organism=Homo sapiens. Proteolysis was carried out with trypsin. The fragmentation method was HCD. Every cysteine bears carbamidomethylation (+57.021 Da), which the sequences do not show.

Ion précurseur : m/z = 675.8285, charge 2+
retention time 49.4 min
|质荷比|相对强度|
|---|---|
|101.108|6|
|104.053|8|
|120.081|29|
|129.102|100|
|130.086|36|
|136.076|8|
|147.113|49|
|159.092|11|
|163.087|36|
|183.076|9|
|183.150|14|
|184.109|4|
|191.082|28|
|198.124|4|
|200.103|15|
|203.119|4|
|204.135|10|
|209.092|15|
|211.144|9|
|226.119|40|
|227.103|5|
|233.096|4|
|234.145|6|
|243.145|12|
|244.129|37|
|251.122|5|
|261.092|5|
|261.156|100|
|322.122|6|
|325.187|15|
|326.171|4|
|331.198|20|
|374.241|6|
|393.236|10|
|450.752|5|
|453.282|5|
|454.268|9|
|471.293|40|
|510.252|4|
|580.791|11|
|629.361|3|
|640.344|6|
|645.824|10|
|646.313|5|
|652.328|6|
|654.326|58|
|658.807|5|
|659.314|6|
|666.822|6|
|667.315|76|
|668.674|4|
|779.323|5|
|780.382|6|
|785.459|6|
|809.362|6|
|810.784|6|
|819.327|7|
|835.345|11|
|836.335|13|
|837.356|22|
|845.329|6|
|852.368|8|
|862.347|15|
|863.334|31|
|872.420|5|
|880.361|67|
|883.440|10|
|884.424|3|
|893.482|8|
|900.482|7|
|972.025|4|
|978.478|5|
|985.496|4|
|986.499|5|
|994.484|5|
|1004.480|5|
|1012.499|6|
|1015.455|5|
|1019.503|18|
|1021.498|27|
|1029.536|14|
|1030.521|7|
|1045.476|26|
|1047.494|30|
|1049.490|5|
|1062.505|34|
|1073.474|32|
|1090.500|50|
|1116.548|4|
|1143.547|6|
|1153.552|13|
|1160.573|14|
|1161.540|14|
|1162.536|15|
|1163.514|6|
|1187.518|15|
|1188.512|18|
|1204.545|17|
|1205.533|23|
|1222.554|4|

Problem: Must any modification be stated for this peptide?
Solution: Yes. What should be reported: carbamylation on the N-terminus.

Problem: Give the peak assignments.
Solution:
mz,ion
147.113,y1 +K
261.156,y2 +N
374.241,y3 +I
471.293,y4 +P
629.361,y6 +GT
785.459,y7 +R
393.236,y7 2+
900.482,y8 +D
450.752,y8 2+
1029.536,y9 +E
1160.573,y10 +M
580.791,y10 2+
191.082,b1 +[Carbamyl]-F
322.122,b2 +M
779.323,b6
880.361,b7 +T
1090.500,b9 +PI
1204.545,b10 +N
129.102,y1-H2O
130.086,y1-NH3
243.145,y2-H2O
244.129,y2-NH3
453.282,y4-H2O
454.268,y4-NH3
1012.499,y9-NH3
1143.547,y10-NH3
862.347,b7-H2O
863.334,b7-NH3
1073.474,b9-NH3
1187.518,b10-NH3
163.087,a1
852.368,a7
1062.505,a9
666.822,prec-H2O 2+
667.315,prec-NH3 2+
183.150,internal PI-CO
211.144,internal PI
233.096,internal ME-CO
261.092,internal ME
325.187,internal PIN
101.108,imm(K)
104.053,imm(M)
120.081,imm(F)
1188.512,b10-NH3 iso1

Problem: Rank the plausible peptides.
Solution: [Carbamyl]-FMEDRGTPINK (99%)